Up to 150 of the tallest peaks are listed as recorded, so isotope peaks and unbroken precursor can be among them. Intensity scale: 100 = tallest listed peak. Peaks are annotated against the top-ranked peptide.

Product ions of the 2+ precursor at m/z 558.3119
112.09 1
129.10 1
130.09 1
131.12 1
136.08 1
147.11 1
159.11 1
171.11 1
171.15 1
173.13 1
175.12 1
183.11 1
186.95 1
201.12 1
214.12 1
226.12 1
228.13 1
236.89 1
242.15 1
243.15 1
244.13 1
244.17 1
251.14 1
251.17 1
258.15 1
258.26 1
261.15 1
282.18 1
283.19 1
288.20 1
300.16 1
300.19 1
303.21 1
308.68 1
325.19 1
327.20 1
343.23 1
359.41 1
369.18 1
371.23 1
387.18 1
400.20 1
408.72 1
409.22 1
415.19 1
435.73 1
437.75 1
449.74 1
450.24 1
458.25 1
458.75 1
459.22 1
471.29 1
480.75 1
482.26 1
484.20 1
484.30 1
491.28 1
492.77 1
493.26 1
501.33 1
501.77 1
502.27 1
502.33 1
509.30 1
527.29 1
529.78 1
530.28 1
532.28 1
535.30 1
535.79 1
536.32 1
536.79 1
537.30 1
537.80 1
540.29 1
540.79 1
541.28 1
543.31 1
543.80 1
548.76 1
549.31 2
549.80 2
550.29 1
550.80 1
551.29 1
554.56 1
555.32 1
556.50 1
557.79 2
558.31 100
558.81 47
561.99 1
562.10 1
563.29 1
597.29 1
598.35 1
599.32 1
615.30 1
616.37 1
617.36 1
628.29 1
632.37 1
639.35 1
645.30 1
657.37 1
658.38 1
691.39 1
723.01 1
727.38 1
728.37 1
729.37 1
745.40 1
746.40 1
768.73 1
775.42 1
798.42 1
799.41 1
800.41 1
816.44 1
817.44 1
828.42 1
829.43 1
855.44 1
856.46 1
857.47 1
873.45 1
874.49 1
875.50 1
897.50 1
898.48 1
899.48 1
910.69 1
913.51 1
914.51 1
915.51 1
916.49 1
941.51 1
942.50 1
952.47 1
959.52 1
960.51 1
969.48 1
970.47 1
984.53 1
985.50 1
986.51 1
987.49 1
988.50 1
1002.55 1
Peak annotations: y(1) 175.12, y(2) 288.20, y(4) 501.33, y(5)²⁺ 308.68, y(6) 745.40, y(7) 816.44, y(7)²⁺ 408.72, y(8) 915.51, y(8)²⁺ 458.25, y(9) 1002.55, y(9)²⁺ 501.77, b(2) 201.12, b(3) 300.19, b(4) 371.23, b(6) 615.30, b(8) 828.42, b(9) 941.51, y(4)-NH3 484.30, y(5)-H2O 598.35, y(5)-NH3 599.32, y(6)-H2O 727.38, y(6)-NH3 728.37, y(7)-H2O 798.42, y(7)-NH3 799.41, y(7)-NH3²⁺ 400.20, y(8)-H2O 897.50, y(8)-NH3 898.48, y(8)-NH3²⁺ 449.74, y(9)-H2O 984.53, y(9)-NH3 985.50, y(9)-H2O²⁺ 492.77, y(9)-NH3²⁺ 493.26, b(2)-H2O 183.11, b(3)-H2O 282.18, b(5)-H2O 482.26, b(6)-H2O 597.29, a(2) 173.13, a(4) 343.23, a(9) 913.51, prec-H2O²⁺ 549.31, prec-NH3²⁺ 549.80, prec²⁺ 558.31, int(VA) 171.11, int(VAE) 300.16, int(VAED) 415.19, imm R-NH3 112.09, b(3)-H2O iso1 283.19, y(7)²⁺ iso1 409.22, y(8)-NH3²⁺ iso1 450.24, y(8)²⁺ iso1 458.75, y(4) iso1 502.33, prec-NH3²⁺ iso1 550.29, prec-NH3²⁺ iso2 550.80, prec²⁺ iso1 558.81, y(6)-NH3 iso1 729.37, y(6) iso1 746.40, y(7)-NH3 iso1 800.41, y(7) iso1 817.44, b(8) iso1 829.43, y(8)-NH3 iso1 899.48, a(9) iso1 914.51, y(9)-NH3 iso1 986.51
Ranked matches: {"ISVAEDGRLR": "almost certain, 99%"}
Precursor mass error: -0.2 ppm; Backbone bonds with an ion: 8 of 9; Residues whose order the peaks leave open: G7-R8

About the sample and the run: The fragmentation method was HCD. The sample consists of synthetic peptides.